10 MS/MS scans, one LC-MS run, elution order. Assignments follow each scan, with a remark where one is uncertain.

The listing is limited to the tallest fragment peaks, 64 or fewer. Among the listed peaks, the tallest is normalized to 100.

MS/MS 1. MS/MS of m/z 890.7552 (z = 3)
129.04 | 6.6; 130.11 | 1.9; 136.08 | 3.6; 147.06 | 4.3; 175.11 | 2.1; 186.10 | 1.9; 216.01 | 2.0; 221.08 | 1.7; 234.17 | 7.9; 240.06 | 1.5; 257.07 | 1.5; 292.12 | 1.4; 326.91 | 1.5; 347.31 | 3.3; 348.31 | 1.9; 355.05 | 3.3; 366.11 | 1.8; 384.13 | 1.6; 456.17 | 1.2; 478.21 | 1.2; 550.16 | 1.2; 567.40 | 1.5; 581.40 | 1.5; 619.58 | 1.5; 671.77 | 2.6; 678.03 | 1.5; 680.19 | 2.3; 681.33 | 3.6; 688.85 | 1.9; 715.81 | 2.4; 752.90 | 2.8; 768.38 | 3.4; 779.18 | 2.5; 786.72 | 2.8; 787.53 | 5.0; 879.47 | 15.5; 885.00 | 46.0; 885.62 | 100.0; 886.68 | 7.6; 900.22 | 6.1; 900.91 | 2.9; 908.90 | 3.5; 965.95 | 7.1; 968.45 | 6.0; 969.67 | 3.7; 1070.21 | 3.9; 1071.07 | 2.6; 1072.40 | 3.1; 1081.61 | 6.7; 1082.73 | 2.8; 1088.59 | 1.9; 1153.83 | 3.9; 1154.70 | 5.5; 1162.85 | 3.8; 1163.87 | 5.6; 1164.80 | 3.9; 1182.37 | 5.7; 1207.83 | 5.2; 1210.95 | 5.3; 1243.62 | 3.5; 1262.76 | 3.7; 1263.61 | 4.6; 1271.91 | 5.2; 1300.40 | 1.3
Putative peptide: KYWCRQGASGM[+15.9949]CTTLISSNGYLSK
Confidence: 0.90
Runners-up: none
What each peak is: 885.00 is precursor-H2O+++; 234.17 is y2+; 1081.61 is y10+; 129.04 is y1-H2O+; 968.45 is y9+; 147.06 is y1+; 681.33 is y6+; 136.08 is Imm-Y; 768.38 is y7+; 347.31 is y3+; 1082.73 is y10+ M+1

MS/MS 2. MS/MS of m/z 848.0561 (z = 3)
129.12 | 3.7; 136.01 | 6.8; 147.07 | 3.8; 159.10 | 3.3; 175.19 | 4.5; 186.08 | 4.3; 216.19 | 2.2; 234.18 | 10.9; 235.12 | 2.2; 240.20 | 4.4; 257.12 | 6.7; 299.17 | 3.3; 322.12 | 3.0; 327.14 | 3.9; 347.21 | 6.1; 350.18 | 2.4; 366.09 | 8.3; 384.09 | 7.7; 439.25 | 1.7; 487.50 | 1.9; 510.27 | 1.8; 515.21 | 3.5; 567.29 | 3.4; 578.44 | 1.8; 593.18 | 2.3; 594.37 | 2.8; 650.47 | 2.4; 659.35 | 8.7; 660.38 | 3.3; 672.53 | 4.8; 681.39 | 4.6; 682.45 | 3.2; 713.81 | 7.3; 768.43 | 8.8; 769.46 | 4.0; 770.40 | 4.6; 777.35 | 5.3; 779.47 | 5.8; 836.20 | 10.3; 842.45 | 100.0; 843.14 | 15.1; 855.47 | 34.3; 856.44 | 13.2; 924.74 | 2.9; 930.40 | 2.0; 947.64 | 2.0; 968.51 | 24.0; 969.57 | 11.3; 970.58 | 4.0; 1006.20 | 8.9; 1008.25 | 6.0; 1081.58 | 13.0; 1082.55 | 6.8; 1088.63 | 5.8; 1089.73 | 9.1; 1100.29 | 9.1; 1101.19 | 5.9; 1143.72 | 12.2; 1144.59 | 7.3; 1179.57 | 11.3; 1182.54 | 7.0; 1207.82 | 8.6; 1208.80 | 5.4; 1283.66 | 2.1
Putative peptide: YWCRQGASGM[+15.9949]CTTLISSNGYLSK
Confidence: 0.90
Runners-up: none
What each peak is: 842.45 is precursor-H2O+++; 855.47 is y8+; 968.51 is y9+; 856.44 is y8+ M+1; 1081.58 is y10+; 969.57 is y9+ M+1; 234.18 is y2+; 1089.73 is b20-H2O++; 768.43 is y7+; 1182.54 is y11+; 1082.55 is y10+ M+1; 347.21 is y3+; 777.35 is b6-NH3+; 681.39 is y6+; 769.46 is y7+ M+1; 147.07 is y1+; 129.12 is y1-H2O+; 567.29 is y5+; 159.10 is Imm-W; 322.12 is a2+; 350.18 is b2+; 216.19 is y2-H2O+; 1283.66 is y12+; 510.27 is y4+

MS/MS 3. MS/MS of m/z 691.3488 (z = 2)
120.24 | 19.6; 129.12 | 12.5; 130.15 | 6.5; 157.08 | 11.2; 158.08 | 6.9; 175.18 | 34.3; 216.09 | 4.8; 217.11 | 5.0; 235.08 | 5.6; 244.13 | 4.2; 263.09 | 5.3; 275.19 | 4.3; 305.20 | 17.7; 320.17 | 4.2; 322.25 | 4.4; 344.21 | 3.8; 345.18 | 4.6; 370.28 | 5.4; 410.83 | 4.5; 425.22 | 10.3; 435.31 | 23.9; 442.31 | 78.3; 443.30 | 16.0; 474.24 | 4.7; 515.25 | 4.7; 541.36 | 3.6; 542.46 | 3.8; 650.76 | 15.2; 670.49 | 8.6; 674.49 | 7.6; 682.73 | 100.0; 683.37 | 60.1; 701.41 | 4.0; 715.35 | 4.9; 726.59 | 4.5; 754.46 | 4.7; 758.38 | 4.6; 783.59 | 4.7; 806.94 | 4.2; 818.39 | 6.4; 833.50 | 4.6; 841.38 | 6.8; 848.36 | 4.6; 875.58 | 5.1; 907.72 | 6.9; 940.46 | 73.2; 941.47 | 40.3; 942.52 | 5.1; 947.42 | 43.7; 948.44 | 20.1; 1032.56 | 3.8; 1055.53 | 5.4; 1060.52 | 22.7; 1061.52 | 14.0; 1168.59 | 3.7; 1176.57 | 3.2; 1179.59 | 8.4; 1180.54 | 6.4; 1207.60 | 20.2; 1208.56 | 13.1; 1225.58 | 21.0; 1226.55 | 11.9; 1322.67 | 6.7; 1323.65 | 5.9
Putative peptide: RGLDVSSCEIFR
Confidence: 0.90
Runners-up: none
What each peak is: 682.73 is precursor-H2O++; 442.31 is b4+; 940.46 is y8+; 947.42 is b9+; 941.47 is y8+ M+1; 175.18 is y1+; 435.31 is y3+; 1060.52 is b10+; 1225.58 is y11+; 1207.60 is b11+; 948.44 is b9+ M+1; 120.24 is Imm-F; 305.20 is y2-NH3+; 443.30 is b4+ M+1; 1061.52 is b10+ M+1; 129.12 is a1+; 1226.55 is y11+ M+1; 157.08 is y1-H2O+; 425.22 is b4-NH3+; 1179.59 is a11+; 841.38 is y7+; 818.39 is b8+; 1055.53 is y9+; 715.35 is b7+; 754.46 is y6+; 322.25 is y2+; 1032.56 is a10+; 1168.59 is y10+; 541.36 is b5+

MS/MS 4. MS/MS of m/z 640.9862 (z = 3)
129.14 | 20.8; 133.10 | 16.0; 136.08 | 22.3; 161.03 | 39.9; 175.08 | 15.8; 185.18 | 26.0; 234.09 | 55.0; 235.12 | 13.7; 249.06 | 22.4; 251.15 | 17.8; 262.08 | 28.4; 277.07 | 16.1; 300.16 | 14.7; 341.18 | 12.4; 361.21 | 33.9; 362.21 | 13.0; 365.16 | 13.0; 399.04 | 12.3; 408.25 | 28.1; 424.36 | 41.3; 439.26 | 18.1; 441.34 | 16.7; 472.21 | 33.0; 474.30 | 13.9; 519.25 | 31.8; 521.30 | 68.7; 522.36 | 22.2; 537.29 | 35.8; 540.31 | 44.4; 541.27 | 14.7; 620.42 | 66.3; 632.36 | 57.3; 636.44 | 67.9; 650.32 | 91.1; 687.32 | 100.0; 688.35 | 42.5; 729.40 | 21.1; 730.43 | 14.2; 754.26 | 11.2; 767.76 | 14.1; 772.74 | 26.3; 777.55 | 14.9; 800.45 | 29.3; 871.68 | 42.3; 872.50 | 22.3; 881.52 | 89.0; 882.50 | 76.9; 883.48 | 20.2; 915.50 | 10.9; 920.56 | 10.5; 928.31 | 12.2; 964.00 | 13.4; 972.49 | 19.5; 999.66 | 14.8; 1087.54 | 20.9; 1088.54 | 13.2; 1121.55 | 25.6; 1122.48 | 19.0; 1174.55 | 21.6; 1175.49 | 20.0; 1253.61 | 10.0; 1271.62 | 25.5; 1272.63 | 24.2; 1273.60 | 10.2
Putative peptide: IHGQTIPSDGDIFTYTR
Confidence: 0.99
Runners-up: none
Modifications: none; Formula: C85H129N23O28; Calculated mass: 1919.9377 Da; Mass error: -0.5 ppm; Explained intensity: 46%
What each peak is: 687.32 is y5+; 650.32 is b6+; 636.44 is y11++; 632.36 is b6-H2O+; 540.31 is y4+; 688.35 is y5+ M+1; 537.29 is b5+; 519.25 is b5-H2O+; 800.45 is y6+; 408.25 is a4+; 1121.55 is b11+; 1271.62 is y11+; 1272.63 is y11+ M+1; 136.08 is Imm-Y; 1174.55 is y10+; 729.40 is b7-H2O+; 1087.54 is y9+; 1175.49 is y10+ M+1; 972.49 is y8+; 1122.48 is b11+ M+1; 439.26 is y3+; 251.15 is b2+; 175.08 is y1+; 541.27 is y4+ M+1; 1088.54 is y9+ M+1; 915.50 is y7+; 1253.61 is y11-H2O+

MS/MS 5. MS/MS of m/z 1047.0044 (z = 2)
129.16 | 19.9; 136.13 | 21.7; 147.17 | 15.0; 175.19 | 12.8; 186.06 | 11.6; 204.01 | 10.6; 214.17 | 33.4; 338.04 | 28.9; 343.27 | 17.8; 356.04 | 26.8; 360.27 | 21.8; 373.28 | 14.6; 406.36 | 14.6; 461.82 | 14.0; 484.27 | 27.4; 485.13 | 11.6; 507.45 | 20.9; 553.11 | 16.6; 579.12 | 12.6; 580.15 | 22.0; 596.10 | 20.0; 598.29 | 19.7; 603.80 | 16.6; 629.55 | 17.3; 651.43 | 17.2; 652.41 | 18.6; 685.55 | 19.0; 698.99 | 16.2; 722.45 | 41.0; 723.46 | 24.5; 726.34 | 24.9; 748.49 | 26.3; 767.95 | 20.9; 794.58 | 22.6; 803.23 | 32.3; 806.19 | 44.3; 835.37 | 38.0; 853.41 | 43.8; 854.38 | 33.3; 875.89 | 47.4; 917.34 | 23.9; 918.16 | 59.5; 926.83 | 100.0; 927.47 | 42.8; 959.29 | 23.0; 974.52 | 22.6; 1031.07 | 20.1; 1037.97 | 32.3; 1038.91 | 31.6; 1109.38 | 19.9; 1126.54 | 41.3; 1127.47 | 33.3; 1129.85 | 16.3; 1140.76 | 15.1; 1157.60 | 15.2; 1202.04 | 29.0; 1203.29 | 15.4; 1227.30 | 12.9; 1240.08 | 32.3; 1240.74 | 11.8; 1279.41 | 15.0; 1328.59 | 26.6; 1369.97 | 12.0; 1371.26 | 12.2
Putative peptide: no peptide assigned

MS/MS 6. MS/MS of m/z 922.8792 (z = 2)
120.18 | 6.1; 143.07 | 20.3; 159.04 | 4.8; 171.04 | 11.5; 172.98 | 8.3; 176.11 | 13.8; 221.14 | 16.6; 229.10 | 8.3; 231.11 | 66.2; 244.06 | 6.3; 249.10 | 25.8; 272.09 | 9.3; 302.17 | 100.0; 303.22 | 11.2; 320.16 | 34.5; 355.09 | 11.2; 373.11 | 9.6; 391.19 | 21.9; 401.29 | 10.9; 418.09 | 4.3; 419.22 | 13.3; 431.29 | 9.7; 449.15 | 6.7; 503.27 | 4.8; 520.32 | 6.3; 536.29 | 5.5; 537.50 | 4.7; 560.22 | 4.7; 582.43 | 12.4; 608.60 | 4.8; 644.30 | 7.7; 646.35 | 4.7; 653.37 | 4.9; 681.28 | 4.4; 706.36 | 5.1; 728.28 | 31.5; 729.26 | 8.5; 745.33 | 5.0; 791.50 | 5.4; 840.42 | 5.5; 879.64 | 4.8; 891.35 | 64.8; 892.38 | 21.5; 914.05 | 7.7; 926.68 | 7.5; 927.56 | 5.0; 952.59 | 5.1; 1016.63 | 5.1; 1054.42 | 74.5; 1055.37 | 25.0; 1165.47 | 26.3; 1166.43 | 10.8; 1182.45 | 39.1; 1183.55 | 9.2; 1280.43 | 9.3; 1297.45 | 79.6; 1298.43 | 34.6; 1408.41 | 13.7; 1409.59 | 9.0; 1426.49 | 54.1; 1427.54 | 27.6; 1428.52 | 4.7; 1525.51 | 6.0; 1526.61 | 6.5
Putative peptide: not identified

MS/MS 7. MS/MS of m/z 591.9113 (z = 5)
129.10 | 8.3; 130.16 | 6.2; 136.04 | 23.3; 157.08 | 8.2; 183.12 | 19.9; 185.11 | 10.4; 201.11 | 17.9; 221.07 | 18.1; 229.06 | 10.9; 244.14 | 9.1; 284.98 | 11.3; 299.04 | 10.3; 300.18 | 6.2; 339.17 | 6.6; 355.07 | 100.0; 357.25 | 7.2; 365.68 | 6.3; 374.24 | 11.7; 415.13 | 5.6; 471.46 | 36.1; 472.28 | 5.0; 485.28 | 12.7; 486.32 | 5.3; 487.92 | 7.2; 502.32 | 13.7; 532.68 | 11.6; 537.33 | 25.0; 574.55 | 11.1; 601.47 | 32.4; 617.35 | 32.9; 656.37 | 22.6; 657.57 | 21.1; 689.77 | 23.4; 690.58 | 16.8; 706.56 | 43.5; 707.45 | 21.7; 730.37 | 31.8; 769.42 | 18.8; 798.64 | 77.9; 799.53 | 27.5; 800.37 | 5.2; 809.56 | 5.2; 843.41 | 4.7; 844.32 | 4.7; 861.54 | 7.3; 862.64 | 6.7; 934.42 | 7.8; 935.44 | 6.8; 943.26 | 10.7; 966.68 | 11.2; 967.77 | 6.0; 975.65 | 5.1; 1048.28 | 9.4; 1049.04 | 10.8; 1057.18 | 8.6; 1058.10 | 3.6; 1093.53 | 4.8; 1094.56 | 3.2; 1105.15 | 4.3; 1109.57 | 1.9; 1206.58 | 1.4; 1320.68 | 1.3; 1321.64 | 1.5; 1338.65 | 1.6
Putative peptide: EVATRPLTQDLLKHEDCYILDQGGLK
Confidence: 0.90
Runners-up: none
What each peak is: 617.35 is y6+; 730.37 is y7+; 136.04 is Imm-Y; 201.11 is a2+ or b4++; 502.32 is y5+; 485.28 is y5-NH3+; 374.24 is y4+; 966.68 is b17-H2O++; 229.06 is b2+; 943.26 is y25+++; 1048.28 is b18-H2O++; 1057.18 is b18++; 129.10 is y1-H2O+; 861.54 is b22+++; 357.25 is y4-NH3+; 365.68 is y7++; 486.32 is y5-NH3+ M+1; 975.65 is b17++; 1093.53 is b10-H2O+; 843.41 is y8+; 1109.57 is y10+

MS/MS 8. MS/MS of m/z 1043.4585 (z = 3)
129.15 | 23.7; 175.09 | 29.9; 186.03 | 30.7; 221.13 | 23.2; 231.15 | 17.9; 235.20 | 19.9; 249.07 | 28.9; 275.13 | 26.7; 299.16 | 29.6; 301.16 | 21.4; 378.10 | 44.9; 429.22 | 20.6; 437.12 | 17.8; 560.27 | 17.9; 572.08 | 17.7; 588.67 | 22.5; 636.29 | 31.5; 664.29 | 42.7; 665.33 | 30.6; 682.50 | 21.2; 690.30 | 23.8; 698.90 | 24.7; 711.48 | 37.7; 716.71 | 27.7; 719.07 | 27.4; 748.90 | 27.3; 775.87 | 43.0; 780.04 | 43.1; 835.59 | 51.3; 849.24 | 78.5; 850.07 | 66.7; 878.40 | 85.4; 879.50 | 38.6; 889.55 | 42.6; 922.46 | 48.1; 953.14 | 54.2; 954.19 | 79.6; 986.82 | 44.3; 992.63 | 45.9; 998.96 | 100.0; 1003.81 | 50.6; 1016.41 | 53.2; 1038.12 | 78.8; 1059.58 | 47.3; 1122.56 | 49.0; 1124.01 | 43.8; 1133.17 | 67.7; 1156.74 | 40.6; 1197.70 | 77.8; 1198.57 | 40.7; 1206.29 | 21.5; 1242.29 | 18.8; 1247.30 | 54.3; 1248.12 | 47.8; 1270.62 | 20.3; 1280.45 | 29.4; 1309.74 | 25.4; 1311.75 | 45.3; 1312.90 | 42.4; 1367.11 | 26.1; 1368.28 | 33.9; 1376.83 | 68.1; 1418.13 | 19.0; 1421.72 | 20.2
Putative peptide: M[+15.9949]TEEEVEM[+15.9949]LVAGHEDSNGCINYEELVR
Confidence: 0.90
Runners-up: none
What each peak is: 1197.70 is y21++; 1133.17 is y20++; 1247.30 is y22++; 922.46 is y7+; 1059.58 is y19++; 1311.75 is y23++; 378.10 is b3+; 889.55 is y15++; 636.29 is b5+; 175.09 is y1+; 249.07 is b2+; 1367.11 is y24-H2O++; 1309.74 is y11+; 698.90 is y12++; 221.13 is a2+; 1242.29 is b22++; 231.15 is b2-H2O+

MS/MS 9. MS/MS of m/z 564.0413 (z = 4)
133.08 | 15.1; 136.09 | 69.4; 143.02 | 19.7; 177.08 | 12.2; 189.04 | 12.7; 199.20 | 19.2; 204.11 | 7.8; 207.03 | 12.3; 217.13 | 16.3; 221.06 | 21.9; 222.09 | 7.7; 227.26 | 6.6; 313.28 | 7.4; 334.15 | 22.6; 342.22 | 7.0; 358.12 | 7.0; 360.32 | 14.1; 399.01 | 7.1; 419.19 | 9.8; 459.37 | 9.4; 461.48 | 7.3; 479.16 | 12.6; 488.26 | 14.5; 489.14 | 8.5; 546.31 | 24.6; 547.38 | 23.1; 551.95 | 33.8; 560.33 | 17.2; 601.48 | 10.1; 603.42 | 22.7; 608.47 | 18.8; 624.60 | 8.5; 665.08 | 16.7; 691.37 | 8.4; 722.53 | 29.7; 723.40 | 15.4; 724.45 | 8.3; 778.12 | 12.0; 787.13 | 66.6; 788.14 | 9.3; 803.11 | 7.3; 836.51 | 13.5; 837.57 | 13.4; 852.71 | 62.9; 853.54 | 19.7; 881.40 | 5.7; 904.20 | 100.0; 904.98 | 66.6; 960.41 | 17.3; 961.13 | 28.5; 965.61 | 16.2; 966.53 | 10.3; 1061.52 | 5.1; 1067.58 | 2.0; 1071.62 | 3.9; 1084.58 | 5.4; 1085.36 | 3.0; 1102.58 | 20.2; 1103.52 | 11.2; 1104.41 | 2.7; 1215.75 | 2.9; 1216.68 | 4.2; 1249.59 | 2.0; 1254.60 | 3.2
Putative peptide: FGIICM[+15.9949]EDLIHEIYTVGKR
Confidence: 0.90
Runners-up: none
What each peak is: 136.09 is Imm-Y; 787.13 is y13++; 551.95 is y9++; 722.53 is y12++; 1102.58 is y9+; 608.47 is y10++ or y15+++; 560.33 is y5+; 665.08 is y11++; 965.61 is y8+; 360.32 is y3+; 836.51 is y7+; 177.08 is a2+; 778.12 is y13-H2O++; 1103.52 is y9+ M+1; 966.53 is y8+ M+1; 459.37 is y4+; 342.22 is y3-H2O+; 1084.58 is y9-H2O+; 1215.75 is y10+

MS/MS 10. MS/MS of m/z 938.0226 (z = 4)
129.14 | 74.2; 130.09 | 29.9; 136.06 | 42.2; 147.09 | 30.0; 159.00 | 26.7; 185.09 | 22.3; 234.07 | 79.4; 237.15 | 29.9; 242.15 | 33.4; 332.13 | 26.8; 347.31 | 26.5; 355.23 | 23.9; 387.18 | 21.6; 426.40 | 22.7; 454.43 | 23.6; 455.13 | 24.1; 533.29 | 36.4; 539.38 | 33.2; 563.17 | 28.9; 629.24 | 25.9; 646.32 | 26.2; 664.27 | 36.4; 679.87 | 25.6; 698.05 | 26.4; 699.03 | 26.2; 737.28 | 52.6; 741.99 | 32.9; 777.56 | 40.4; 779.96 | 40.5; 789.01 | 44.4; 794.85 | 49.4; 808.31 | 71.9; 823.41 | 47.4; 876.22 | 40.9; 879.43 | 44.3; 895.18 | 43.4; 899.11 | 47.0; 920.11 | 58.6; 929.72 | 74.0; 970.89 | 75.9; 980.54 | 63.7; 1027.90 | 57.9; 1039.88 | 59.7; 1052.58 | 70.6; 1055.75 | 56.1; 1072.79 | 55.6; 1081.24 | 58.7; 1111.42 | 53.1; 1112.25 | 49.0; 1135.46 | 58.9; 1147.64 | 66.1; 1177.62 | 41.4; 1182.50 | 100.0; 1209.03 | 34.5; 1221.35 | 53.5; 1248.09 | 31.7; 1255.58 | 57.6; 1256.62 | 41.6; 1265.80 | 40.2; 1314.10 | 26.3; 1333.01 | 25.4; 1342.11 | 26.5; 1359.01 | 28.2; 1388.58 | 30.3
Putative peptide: AFIFRTAM[Oxidation]QSVGLSLSLLGWVLAIITTYLPHWK
Confidence: 0.25
Runners-up: none
What each peak is: 129.14 is y1-H2O+; 1147.64 is b21++; 920.11 is b17++; 136.06 is Imm-Y; 147.09 is y1+; 332.13 is b3+; 159.00 is Imm-W

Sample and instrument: Biological source: Mus musculus. The study asks whether glycolipid- and galectin-driven (GL-Lect) endocytosis operates in mouse intestinal enterocytes. Galectins in jejunum enterocyte lysates were enriched with lactose beads and identified by MS. His-tagged galectin-3 bound to jejunum (versus PBS alone) was pulled down with Ni-NTA to identify its binding partners. Conditions of this sample: strain: C57BL/6; material: jejunum enterocytes. Peptides were produced with trypsin as the protease. Fragment ions were generated by HCD. Fragment m/z values are accurate only to about 0.5.